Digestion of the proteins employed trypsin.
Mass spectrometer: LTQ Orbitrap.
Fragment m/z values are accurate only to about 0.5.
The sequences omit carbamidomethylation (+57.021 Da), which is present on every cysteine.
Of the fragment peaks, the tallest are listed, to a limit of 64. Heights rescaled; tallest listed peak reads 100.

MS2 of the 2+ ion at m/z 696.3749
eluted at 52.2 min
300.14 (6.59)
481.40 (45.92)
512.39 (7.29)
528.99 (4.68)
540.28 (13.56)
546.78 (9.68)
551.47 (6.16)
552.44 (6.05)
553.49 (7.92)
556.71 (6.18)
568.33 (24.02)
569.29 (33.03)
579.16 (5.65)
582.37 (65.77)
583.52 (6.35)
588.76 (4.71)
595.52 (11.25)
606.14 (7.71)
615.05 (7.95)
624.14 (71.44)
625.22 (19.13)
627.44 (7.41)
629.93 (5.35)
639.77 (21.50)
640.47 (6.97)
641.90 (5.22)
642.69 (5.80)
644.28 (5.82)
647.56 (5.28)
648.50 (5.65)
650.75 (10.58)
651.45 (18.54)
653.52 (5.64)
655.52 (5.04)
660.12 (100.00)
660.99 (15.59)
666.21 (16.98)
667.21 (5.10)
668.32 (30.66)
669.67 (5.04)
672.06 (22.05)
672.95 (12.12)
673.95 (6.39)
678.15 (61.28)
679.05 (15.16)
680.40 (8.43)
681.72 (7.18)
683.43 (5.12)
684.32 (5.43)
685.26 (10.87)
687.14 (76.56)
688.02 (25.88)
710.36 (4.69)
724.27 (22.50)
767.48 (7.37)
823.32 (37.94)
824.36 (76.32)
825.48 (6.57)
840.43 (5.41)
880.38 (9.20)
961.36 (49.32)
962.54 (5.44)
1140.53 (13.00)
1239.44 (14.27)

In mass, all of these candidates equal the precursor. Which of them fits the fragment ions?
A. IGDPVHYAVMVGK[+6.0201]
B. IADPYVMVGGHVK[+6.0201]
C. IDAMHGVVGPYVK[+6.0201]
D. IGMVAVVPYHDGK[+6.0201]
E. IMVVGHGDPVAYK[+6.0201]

Best fit: C

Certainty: 99%
Identified fragments:
ion	m/z
b3	300.14
y9^2	481.40
y4	512.39
a5	540.28
y10^2	546.78
b5	568.33
y5	569.29
y11^2	582.37
b6	625.22
y12^2	639.77
y6	668.32
prec-H2O^2	687.14
b7	724.27
y7	767.48
b8	823.32
y8	824.36
y8 M+1	825.48
b9	880.38
y9	961.36
y9 M+1	962.54
b11	1140.53
b12	1239.44